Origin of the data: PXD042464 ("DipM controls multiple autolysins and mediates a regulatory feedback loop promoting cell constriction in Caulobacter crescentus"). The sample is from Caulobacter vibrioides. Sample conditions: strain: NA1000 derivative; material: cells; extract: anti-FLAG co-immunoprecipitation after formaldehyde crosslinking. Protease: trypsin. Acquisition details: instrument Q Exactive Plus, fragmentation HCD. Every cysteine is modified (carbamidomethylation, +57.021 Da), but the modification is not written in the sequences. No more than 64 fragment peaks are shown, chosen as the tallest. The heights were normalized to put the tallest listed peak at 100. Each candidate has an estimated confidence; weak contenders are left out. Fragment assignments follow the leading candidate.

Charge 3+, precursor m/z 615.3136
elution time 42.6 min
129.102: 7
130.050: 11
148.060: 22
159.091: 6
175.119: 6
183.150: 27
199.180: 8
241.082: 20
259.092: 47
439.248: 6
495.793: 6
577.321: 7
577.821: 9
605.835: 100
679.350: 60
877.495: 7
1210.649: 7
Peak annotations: 148.06 -> y1 +E | 877.50 -> b7 | 439.25 -> b7(2+) | 495.79 -> b8(2+) +L | 577.32 -> b9(2+) +Y | 1210.65 -> b10 +G | 605.84 -> b10(2+) | 679.35 -> b11(2+) +M(ox) | 130.05 -> y1-H2O | 259.09 -> y2-H2O | 199.18 -> a2 | 577.82 -> b9(2+) isotope
Suggested sequence: LIDHRLELYGM(ox)PLEE
Estimated probability: 90%
Formula: C82H130N20O26S | Calculated monoisotopic mass: 1842.9186 Da | Explained intensity: 82% | Backbone bonds with an ion: 6 of 14 | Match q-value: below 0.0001 | Protein: Ferric uptake regulation protein (fur, A0A0H3C2M1) | Location: 121-135 | Protein's organism: Caulobacter vibrioides | Measured neutral mass: 1842.919 Da